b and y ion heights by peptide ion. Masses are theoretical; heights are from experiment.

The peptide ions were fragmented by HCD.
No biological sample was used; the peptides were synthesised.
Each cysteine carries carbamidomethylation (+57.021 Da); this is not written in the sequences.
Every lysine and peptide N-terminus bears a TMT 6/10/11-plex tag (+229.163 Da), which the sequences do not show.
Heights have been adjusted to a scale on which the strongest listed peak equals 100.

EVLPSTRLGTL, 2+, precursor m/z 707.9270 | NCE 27
132.102 1 y1
233.150 8 y2
290.171 4 y3
359.213 65 b1
458.281 66 b2
506.803 32 b7++
559.356 3 y5
563.345 9 b8++
571.365 100 b3
591.856 5 b9++
642.380 30 b10++
660.404 3 y6
747.436 4 y7
755.450 5 b5
844.489 62 y8
957.573 23 y9
1056.641 23 y10

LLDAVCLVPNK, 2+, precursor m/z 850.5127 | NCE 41
343.254 44 b1
376.276 32 y1
456.338 15 b2
490.319 10 y2
571.365 83 b3
587.371 100 y3
642.402 41 b4
686.440 11 y4
741.471 32 b5
799.524 2 y5
901.501 40 b6
959.555 5 y6
1014.586 18 b7
1058.623 1 y7
1113.654 7 b8
1129.660 1 y8

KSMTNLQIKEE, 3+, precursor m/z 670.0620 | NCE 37
294.218 9 b1++
337.734 13 b2++
403.254 23 b3++
453.778 28 b4++
510.799 100 b5++
567.341 43 b6++
587.428 17 b1
631.371 70 b7++
634.361 64 y3
674.460 6 b2
687.913 8 b8++
747.445 45 y4
805.501 8 b3
875.504 23 y5
906.548 5 b4
988.588 9 y6
1020.591 21 b5
1102.631 6 y7
1133.675 9 b6
1203.678 3 y8
1261.734 13 b7

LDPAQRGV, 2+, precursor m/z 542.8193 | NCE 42
118.086 1 y1
175.108 4 y2
314.182 8 y6++
331.209 3 y3
343.254 11 b1
455.769 3 b6++
458.281 76 b2
530.305 1 y5
555.334 7 b3
626.371 13 b4
627.357 100 y6
742.384 2 y7
754.430 4 b5

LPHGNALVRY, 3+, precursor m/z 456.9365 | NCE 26
182.081 2 y1
289.187 55 b3++
317.697 33 b4++
338.182 3 y2
343.254 49 b1
374.719 38 b5++
410.237 32 b6++
437.251 23 y3
440.307 44 b2
465.251 2 y8++
466.779 9 b7++
513.778 7 y9++
516.314 2 b8++
550.335 27 y4
577.366 12 b3
621.372 33 y5
634.387 1 b4
735.415 37 y6
792.436 100 y7
929.495 4 y8